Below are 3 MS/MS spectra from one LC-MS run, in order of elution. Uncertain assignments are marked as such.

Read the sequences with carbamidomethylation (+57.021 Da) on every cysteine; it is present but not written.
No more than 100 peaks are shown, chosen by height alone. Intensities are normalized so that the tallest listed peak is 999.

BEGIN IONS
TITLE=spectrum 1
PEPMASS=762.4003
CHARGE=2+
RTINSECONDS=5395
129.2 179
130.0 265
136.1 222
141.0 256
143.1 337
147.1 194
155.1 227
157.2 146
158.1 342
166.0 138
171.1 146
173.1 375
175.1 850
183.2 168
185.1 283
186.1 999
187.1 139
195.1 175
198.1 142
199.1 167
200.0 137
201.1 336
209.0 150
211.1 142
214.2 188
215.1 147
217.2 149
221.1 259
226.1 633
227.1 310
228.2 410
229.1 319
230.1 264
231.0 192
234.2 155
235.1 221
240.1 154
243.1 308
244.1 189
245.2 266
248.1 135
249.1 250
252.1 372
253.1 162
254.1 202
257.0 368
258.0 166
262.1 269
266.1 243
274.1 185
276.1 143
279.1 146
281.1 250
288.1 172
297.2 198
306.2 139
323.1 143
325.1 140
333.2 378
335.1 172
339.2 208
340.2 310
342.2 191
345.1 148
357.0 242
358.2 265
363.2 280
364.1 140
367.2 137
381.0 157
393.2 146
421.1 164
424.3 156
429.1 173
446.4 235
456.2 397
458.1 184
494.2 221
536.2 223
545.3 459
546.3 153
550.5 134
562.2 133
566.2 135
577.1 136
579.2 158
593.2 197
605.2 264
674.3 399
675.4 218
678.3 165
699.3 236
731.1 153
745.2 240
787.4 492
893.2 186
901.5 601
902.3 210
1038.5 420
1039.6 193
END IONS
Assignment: [+43.0058]-AAATQHNLEVLASR 85%
Molecular formula: C63H106N22O22 | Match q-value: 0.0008 | Protein match: Coenzyme A biosynthesis bifunctional protein CoaBC (coaBC, P0ABQ0) | Residues the ladder does not order: A1-A2, V10-L11
Annotated peaks:
a2	158.1
y1	175.1
b2	186.1
b3	257.0
y2	262.1
y3	333.2
b4-18	340.2
b4	358.2
y5	545.3
y5 iso1	546.3
b6-18	605.2
y6	674.3
y6 iso1	675.4
y7	787.4
y8	901.5
y8 iso1	902.3
y9	1038.5
y9 iso1	1039.6

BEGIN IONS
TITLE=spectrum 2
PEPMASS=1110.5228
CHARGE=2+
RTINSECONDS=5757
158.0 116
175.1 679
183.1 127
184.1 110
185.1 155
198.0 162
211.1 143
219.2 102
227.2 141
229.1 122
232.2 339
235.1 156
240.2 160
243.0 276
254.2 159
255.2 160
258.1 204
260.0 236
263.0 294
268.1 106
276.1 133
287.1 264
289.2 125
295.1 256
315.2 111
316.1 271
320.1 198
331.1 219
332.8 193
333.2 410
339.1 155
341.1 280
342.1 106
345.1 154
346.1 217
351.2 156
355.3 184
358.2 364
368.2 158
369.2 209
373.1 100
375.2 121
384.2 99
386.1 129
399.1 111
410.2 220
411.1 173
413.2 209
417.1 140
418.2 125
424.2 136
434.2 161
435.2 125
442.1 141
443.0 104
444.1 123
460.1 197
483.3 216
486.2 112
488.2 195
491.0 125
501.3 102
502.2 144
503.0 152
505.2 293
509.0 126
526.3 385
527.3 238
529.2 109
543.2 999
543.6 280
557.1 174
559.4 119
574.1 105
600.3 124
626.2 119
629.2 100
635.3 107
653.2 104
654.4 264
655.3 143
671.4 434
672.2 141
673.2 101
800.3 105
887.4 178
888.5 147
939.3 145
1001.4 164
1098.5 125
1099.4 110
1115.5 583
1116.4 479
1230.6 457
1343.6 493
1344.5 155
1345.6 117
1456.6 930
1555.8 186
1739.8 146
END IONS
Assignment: FDGNACVLLN[+0.9840]NNSEQPIGTR 45%; FDGNACVLLNN[+0.9840]NSEQPIGTR 45%
Protein match: Large ribosomal subunit protein uL14 (rplN, P0ADY5)
Annotated peaks, taking the likeliest candidate:
y1-17	158.0
y1	175.1
a2	235.1
y2-18	258.1
b2	263.0
y2	276.1
y3-18	315.2
y3-17	316.1
b3	320.1
y3	333.2
b4-17	417.1
b4	434.2
b5-17	488.2
b5	505.2
y5-17	526.3
y5	543.2
y6-17	654.4
y6-17 iso1	655.3
y6	671.4
y6 iso1	672.2
y7	800.3
y8	887.4
y9	1001.4
y10-17	1098.5
y10	1115.5
y10 iso1	1116.4
y11	1230.6
y12	1343.6
y12 iso1	1344.5
y13	1456.6
y14	1555.8

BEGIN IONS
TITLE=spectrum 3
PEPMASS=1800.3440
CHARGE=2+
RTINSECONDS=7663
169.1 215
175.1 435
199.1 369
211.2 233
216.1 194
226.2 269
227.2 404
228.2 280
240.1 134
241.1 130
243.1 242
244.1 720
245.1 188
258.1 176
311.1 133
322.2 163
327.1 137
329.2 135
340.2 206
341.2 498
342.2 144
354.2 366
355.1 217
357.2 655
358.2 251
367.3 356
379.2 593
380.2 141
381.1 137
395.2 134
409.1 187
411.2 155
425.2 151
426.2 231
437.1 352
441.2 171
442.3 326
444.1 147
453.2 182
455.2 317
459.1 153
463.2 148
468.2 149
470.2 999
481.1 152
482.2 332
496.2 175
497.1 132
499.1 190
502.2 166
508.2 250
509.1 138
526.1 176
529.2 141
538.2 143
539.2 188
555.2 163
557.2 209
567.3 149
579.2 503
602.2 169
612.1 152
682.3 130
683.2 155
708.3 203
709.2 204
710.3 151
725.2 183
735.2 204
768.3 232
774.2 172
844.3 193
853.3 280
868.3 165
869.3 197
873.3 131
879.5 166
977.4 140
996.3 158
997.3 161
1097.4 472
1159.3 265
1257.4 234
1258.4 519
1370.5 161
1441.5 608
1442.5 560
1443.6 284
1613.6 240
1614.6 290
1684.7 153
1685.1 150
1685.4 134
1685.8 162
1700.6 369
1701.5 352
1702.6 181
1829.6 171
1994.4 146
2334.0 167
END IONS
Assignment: IINEISPAANTALEGLYQSGDALCTQCEAEGFR via the M+1 peak 98%
Molecular formula: C152H240N42O55S2 | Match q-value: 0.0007 | Protein match: Aminopeptidase N (pepN, P04825) | Residues the ladder does not order: I5-Q18, G20-D21
Annotated peaks:
y1	175.1
a2	199.1
b2	227.2
y2	322.2
b3	341.2
y3	379.2
y3 iso1	380.2
a4	442.3
b4-17	453.2
b4	470.2
y4	508.2
a5	555.2
y5	579.2
y6	708.3
y7	868.3
y8	996.3
y9	1097.4
y10	1257.4
y11	1370.5
y12	1441.5
y12 iso1	1442.5
y14	1613.6
y14 iso1	1614.6
y15	1700.6
y15 iso1	1701.5

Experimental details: Origin (species): Escherichia coli. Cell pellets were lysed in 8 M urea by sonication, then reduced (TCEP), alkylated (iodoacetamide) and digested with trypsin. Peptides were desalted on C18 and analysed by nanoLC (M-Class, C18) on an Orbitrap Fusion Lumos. Experimental condition: material: cells. Protein cleavage by trypsin. Measured on Orbitrap Fusion Lumos. Low-resolution MS/MS; allow 0.5 m/z on fragment masses.